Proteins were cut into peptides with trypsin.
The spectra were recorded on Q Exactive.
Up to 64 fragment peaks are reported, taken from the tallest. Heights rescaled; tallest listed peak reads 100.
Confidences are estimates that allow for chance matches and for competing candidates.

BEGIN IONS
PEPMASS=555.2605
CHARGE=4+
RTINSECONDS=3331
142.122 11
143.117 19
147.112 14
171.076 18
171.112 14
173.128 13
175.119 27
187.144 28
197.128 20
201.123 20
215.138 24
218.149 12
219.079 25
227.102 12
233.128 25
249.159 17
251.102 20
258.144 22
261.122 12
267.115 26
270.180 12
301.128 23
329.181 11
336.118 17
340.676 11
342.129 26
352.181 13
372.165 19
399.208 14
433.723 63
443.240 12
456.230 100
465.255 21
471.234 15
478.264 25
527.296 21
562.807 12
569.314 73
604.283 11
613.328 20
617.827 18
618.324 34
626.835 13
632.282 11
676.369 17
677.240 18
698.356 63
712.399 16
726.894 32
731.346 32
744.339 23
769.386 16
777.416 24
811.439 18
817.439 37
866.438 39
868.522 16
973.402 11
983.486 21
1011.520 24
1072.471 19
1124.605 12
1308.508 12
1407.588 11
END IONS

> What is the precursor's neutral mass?
2217.013 Da, calculated as (m/z − 1.00728) × 4.

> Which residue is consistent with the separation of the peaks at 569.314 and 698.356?
The gap amounts to 129.042; the matching residue is glutamate (E) at residue mass 129.043.

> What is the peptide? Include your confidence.
VAYHPYPEDYGDIEIGSHR (99%)

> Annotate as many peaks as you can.
456.23 y4+; 569.31 y5+; 698.36 y6+; 731.35 b6+; 175.12 y1+; 342.13 int(PED); 744.34 y13++; 258.14 int(IGS); 983.49 y9+; 143.12 a2+; 372.17 int(AYH); 1072.47 b9+; 677.24 int(PEDYGD); 811.44 y7+; 336.12 int(DYG); 471.23 b4+; 171.11 b2+; 399.21 y3+; 443.24 a4+; 340.68 y6-H2O++; 1407.59 b12+

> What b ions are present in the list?
b2, b4, b6, b9 and b12.

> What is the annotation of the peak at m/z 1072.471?
m/z 1072.471 is assigned as b9+, that is, the first 9 residues (VAYHPYPED), charge 1+.